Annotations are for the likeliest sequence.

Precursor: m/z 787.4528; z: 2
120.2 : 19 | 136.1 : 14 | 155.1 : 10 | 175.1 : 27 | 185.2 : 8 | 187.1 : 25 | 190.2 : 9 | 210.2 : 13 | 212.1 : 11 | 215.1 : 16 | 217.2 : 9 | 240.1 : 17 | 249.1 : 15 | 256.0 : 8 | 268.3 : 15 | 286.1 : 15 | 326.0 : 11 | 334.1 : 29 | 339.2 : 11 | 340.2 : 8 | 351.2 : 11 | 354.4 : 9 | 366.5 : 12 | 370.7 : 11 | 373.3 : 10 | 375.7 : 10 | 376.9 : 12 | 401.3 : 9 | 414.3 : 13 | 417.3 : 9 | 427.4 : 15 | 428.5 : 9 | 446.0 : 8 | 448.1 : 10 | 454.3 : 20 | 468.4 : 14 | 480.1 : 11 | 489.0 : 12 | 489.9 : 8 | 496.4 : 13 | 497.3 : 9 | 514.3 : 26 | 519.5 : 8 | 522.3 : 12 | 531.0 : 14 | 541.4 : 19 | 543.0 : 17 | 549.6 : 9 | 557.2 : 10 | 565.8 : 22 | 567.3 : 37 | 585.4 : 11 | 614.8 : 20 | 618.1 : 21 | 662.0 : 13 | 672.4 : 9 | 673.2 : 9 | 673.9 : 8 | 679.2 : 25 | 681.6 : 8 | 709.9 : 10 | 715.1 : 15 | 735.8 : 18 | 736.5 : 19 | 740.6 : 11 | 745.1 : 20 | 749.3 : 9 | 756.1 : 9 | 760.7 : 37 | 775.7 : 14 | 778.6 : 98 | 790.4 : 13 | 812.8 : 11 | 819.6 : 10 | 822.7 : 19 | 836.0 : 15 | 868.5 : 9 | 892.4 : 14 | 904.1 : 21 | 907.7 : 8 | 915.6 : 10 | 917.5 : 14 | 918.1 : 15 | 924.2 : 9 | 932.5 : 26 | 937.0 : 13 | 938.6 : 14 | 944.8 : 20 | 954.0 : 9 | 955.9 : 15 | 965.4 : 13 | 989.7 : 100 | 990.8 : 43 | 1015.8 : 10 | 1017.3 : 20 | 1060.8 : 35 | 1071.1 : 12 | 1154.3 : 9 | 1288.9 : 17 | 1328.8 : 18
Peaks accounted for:
- 136.1: imm. Y
- 175.1: y1
- 187.1: a2
- 215.1: b2
- 268.3: b3-H2O
- 286.1: b3
- 373.3: a4
- 401.3: b4
- 414.3: y4-H2O
- 496.4: b5-H2O
- 514.3: b5
- 531.0: y10++
- 567.3: b6-H2O
- 585.4: b6
- 778.6: precursor-H2O++
- 892.4: y8
- 989.7: y9
- 990.8: y9 isotope
- 1060.8: y10
- 1288.9: y12
Plausible peptides: {"TLADLAPYLALGVTR": "99%"}
Modifications: none; Elemental formula: C72H120N18O21; Theoretical neutral mass: 1572.8875 Da; Precursor mass error: +2.2 ppm; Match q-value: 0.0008; Neutral mass: 1572.891 Da

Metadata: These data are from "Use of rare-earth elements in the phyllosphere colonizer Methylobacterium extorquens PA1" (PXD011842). In terms of species, the sample is from Methylorubrum extorquens PA1. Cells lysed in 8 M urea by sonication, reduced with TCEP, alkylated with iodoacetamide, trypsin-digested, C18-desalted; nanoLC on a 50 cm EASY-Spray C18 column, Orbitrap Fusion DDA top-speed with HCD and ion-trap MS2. Sample details: strain: PA1; material: bacterial cells. Digestion enzyme: trypsin. MS/MS on Orbitrap Fusion, fragmentation by HCD. Low-resolution MS/MS; allow 0.5 m/z on fragment masses.